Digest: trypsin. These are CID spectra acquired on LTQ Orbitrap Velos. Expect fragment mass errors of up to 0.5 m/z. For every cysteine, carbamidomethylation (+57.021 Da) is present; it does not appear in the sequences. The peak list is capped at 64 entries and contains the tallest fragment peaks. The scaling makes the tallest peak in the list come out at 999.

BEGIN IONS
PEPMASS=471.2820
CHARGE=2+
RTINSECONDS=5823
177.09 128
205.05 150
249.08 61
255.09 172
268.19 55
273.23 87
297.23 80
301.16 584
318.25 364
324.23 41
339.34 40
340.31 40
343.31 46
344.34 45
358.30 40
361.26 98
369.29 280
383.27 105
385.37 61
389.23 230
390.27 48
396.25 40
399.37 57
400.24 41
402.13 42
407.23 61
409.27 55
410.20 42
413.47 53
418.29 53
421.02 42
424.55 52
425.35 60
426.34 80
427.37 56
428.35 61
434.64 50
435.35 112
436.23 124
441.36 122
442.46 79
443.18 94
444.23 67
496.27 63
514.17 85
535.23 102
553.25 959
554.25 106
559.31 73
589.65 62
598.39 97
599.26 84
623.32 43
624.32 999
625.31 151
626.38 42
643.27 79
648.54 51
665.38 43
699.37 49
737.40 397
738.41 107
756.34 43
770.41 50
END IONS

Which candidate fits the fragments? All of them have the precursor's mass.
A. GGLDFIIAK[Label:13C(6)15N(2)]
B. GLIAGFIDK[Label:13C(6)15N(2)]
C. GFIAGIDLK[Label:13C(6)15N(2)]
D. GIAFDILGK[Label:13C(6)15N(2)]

Final answer: C, GFIAGIDLK[Label:13C(6)15N(2)]. Tally of matched b and y ions: 4 for A, 3 for B, 13 for C and 3 for D.

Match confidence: firm, 99%
Fragment matches: y2+ (268.19); y3+ (383.27); y4+ (496.27); y5+ (553.25); y6+ (624.32); y7+ (737.40); y7++ (369.29); y8++ (443.18); b2+ (205.05); b3+ (318.25); b4+ (389.23); b6+ (559.31); a2+ (177.09); b4+ isotope (390.27); y5+ isotope (554.25); y6+ isotope (625.31); y7+ isotope (738.41)